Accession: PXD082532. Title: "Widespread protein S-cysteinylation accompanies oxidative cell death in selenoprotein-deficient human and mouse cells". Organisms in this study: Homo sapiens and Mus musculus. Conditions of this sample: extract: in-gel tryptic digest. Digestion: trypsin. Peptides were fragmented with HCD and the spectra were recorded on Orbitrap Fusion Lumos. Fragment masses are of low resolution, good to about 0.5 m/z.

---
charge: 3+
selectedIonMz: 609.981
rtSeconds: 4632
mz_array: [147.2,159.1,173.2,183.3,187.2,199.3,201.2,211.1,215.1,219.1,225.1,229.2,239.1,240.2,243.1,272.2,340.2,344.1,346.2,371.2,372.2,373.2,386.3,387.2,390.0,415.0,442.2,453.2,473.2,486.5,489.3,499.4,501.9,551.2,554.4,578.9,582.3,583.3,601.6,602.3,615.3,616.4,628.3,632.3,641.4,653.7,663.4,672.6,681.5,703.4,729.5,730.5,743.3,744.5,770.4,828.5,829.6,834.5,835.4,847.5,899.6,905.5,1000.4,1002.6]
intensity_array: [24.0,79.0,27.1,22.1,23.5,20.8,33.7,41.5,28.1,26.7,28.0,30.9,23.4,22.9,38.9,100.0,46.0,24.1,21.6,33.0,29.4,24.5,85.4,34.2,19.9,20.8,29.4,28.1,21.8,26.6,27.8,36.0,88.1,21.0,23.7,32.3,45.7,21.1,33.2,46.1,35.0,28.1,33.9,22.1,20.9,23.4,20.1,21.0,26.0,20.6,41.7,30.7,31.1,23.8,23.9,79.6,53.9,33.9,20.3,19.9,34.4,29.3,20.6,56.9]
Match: (+42.01)-KAEPM(+15.99)QWASLELPAAK (0.85) or anything else (0.15)
Elemental formula: C82H130N20O25S | Calculated mass: 1826.9237 Da | Bond coverage: 10 of 15 | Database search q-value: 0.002 | Precursor neutral mass: 1826.921 Da
Ions assigned: 147.2 [y1], 386.3 [y4], 499.4 [y5], 628.3 [y6], 828.5 [y8], 415.0 [y8^2+], 899.6 [y9], 729.5 [y13^2+], 371.2 [b3], 615.3 [b5], 743.3 [b6], 1000.4 [b8], 770.4 [b13^2+], 225.1 [b2-17], 159.1 [imm(W)]